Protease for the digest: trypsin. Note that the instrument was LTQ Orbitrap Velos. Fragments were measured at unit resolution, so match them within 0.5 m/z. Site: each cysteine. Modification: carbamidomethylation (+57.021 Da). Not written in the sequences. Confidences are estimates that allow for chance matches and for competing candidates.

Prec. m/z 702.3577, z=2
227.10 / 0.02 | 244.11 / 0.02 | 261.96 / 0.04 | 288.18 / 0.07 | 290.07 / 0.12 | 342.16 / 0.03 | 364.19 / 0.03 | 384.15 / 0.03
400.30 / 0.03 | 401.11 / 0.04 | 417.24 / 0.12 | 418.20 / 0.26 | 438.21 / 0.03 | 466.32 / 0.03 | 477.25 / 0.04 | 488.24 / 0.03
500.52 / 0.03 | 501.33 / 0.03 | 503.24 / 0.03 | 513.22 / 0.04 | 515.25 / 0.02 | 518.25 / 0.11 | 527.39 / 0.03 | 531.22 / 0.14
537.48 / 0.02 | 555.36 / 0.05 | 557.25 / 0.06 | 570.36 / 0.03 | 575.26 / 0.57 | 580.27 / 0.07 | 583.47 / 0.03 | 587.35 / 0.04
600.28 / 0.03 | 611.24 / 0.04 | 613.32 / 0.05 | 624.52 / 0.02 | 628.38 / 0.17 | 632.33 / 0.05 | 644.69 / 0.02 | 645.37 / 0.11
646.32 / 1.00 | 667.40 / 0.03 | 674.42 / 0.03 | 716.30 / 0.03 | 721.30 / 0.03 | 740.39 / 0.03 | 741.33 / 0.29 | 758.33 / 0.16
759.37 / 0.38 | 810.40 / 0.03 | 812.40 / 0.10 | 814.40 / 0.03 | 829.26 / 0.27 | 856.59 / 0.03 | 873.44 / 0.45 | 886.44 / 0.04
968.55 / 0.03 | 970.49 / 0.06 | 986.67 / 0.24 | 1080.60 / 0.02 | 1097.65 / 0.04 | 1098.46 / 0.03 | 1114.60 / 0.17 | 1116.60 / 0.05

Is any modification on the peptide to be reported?
No, none to report.

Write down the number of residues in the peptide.
Its length is 12 residues.

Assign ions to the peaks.
| m/z | ion |
|---|---|
| 288.18 | y2 +IR |
| 417.24 | y3 +E |
| 518.25 | y4 +T |
| 575.26 | y5 +G |
| 646.32 | y6 +A |
| 759.37 | y7 +I |
| 873.44 | y8 +N |
| 986.67 | y9 +L |
| 1114.60 | y10 +Q |
| 290.07 | b2 +CE |
| 418.20 | b3 +Q |
| 531.22 | b4 +L |
| 645.37 | b5 +N |
| 758.33 | b6 +I |
| 829.26 | b7 +A |
| 886.44 | b8 +G |
| 1116.60 | b10 +TE |
| 501.33 | y4-NH3 |
| 557.25 | y5-H2O |
| 968.55 | y9-H2O |
| 1097.65 | y10-NH3 |
| 401.11 | b3-NH3 |
| 513.22 | b4-H2O |
| 740.39 | b6-H2O |
| 741.33 | b6-NH3 |
| 812.40 | b7-NH3 |
| 970.49 | b9-NH3 |
| 503.24 | a4 |
| 628.38 | y6-H2O or b5-NH3 |

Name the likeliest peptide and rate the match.
CEQLNIAGTEIR
Estimated probability: 0.99

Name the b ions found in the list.
b2, b3, b4, b5, b6, b7, b8 and b10.

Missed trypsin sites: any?
No.

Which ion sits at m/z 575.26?
m/z 575.26 corresponds to y5, i.e. the last 5 residues (GTEIR), charge 1+.